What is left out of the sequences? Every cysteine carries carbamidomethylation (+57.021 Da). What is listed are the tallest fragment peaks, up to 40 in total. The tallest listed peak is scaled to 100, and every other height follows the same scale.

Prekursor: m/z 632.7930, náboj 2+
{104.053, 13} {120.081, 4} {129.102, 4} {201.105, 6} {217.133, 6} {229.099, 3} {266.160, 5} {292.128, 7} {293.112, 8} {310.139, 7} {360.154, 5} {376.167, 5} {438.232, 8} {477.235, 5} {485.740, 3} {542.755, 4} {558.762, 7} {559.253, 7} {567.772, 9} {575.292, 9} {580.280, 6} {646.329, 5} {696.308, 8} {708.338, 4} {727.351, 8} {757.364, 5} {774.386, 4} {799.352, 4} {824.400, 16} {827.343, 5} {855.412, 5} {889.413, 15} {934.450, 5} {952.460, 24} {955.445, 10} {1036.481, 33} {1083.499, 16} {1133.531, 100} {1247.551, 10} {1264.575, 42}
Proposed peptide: MPFDQAHKQY
Estimated confidence: 99%
Modified residues: none
Precursor mass error: +0.6 ppm
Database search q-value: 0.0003
Source protein: THO complex subunit 5 (THOC5, Q13769)
Precursor neutral mass: 1263.571 Da
Stretches of unproven order: none
Assignments: y9+ (1133.531), precursor+ (1264.575), y8+ (1036.481), b9+ (1083.499), y7+ (889.413), imm M (104.053), b8+ (955.445), y4+ (575.292), y3+ (438.232), y2-NH3+ (293.112), internal PFDQAH (696.308), y2+ (310.139), y2-H2O+ (292.128), internal PFDQA (559.253), y9-NH3++ (558.762), a2+ (201.105), internal PFD (360.154), y5+ (646.329), internal HK (266.160), y6-NH3+ (757.364), b7+ (827.343), b3+ (376.167), imm F (120.081), y6+ (774.386), a7+ (799.352), b2+ (229.099)

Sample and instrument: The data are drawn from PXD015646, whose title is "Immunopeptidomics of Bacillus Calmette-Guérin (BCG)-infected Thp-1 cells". Protease: none. Data acquired on Orbitrap Fusion Lumos.